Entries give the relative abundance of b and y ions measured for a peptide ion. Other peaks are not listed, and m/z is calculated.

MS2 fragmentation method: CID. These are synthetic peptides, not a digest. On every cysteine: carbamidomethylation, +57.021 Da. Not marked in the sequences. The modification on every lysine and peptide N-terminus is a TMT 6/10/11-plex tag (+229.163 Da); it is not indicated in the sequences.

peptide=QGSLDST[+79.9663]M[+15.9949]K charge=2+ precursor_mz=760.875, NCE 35
* [358.229,0.090] [b1]
* [376.276,0.170] [y1]
* [415.250,0.030] [b2]
* [453.696,0.010] [y5^2]
* [502.282,0.060] [b3]
* [510.238,0.010] [y6^2]
* [523.311,0.320] [y2]
* [615.366,0.080] [b4]
* [704.325,0.100] [y3]
* [730.393,1.000] [b5]
* [791.357,0.220] [y4]
* [817.425,0.030] [b6]
* [906.384,0.050] [y5]
* [998.439,0.020] [b7]
* [1019.468,0.020] [y6]
* [1106.500,0.020] [y7]
* [1145.475,0.040] [b8]
* [1163.522,0.070] [y8]

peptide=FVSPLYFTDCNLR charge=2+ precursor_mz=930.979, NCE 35
* [288.203,0.020] [y2]
* [377.239,0.530] [b1]
* [389.679,0.020] [y6^2]
* [402.246,0.030] [y3]
* [463.213,0.030] [y7^2]
* [476.307,0.490] [b2]
* [544.745,0.030] [y8^2]
* [562.277,0.890] [y4]
* [563.339,0.640] [b3]
* [601.287,0.020] [y9^2]
* [649.814,0.020] [y10^2]
* [660.392,0.040] [b4]
* [677.304,0.090] [y5]
* [693.330,0.010] [y11^2]
* [773.476,0.390] [b5]
* [778.351,0.160] [y6]
* [925.420,0.030] [y7]
* [936.539,0.150] [b6]
* [1083.608,0.240] [b7]
* [1088.483,0.250] [y8]
* [1184.655,0.090] [b8]
* [1201.567,0.100] [y9]
* [1298.620,0.820] [y10]
* [1299.682,1.000] [b9]
* [1385.652,0.640] [y11]
* [1459.713,0.030] [b10]
* [1484.720,0.370] [y12]
* [1573.756,0.050] [b11]
* [1686.840,0.070] [b12]

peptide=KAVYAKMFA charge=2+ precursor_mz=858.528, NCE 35
* [496.321,0.020] [b5^2]
* [529.799,0.010] [y7^2]
* [587.428,0.370] [b1]
* [658.465,0.180] [b2]
* [674.950,1.000] [b6^2]
* [725.422,0.190] [y4]
* [740.470,1.000] [b7^2]
* [757.534,0.430] [b3]
* [796.459,0.150] [y5]
* [814.004,0.990] [b8^2]
* [920.597,0.160] [b4]
* [959.522,0.230] [y6]
* [991.634,0.100] [b5]
* [1058.591,0.150] [y7]
* [1129.628,0.380] [y8]

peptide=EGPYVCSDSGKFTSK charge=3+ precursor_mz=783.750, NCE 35
* [359.213,0.110] [b1]
* [376.276,0.070] [y1]
* [416.234,0.060] [b2]
* [463.308,0.060] [y2]
* [534.845,0.040] [y5^2]
* [563.355,0.060] [y6^2]
* [564.355,0.110] [y3]
* [606.871,1.000] [y7^2]
* [664.385,0.050] [y8^2]
* [676.350,0.060] [b4]
* [707.901,0.060] [y9^2]
* [711.424,0.120] [y4]
* [775.419,0.080] [b5]
* [819.914,0.100] [b11^2]
* [837.450,0.080] [y11^2]
* [893.448,0.090] [b12^2]
* [918.982,0.030] [y12^2]
* [935.449,0.050] [b6]
* [943.972,0.020] [b13^2]
* [967.508,0.160] [y13^2]
* [987.488,0.050] [b14^2]
* [996.019,0.520] [y14^2]
* [1022.481,0.020] [b7]
* [1125.703,0.010] [y6]
* [1137.508,0.460] [b8]
* [1212.735,0.040] [y7]
* [1224.540,0.020] [b9]
* [1414.794,0.010] [y9]

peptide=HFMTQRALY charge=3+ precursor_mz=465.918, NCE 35
* [182.081,0.230] [y1]
* [257.652,0.230] [b2^2]
* [261.655,0.020] [y4^2]
* [295.165,0.050] [y2]
* [323.173,0.190] [b3^2]
* [325.685,0.020] [y5^2]
* [366.202,0.030] [y3]
* [367.229,0.460] [b1]
* [373.696,0.090] [b4^2]
* [376.208,0.060] [y6^2]
* [437.726,0.110] [b5^2]
* [441.729,0.050] [y7^2]
* [514.298,0.400] [b2]
* [515.263,0.210] [y8^2]
* [522.303,0.100] [y4]
* [551.295,0.430] [b7^2]
* [607.837,1.000] [b8^2]
* [645.338,0.100] [b3]
* [650.362,0.170] [y5]
* [746.386,0.030] [b4]
* [751.410,0.510] [y6]
* [882.450,0.060] [y7]

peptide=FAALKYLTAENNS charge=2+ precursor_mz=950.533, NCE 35
* [334.136,0.010] [y3]
* [377.239,0.070] [b1]
* [448.276,0.080] [b2]
* [519.313,0.120] [b3]
* [534.215,0.020] [y5]
* [576.863,0.140] [b6^2]
* [632.397,0.080] [b4]
* [633.405,0.350] [b7^2]
* [634.838,0.070] [y9^2]
* [635.263,0.070] [y6]
* [683.929,0.220] [b8^2]
* [691.380,0.010] [y10^2]
* [719.447,0.300] [b9^2]
* [748.347,0.060] [y7]
* [762.417,0.090] [y12^2]
* [783.968,0.410] [b10^2]
* [840.990,0.270] [b11^2]
* [898.011,1.000] [b12^2]
* [911.411,0.100] [y8]
* [989.655,0.180] [b5]
* [1152.718,0.120] [b6]
* [1265.802,0.270] [b7]
* [1268.668,0.100] [y9]
* [1366.850,0.120] [b8]
* [1381.752,0.060] [y10]
* [1437.887,0.060] [b9]
* [1452.790,0.070] [y11]
* [1523.827,0.080] [y12]
* [1566.930,0.040] [b10]
* [1680.973,0.010] [b11]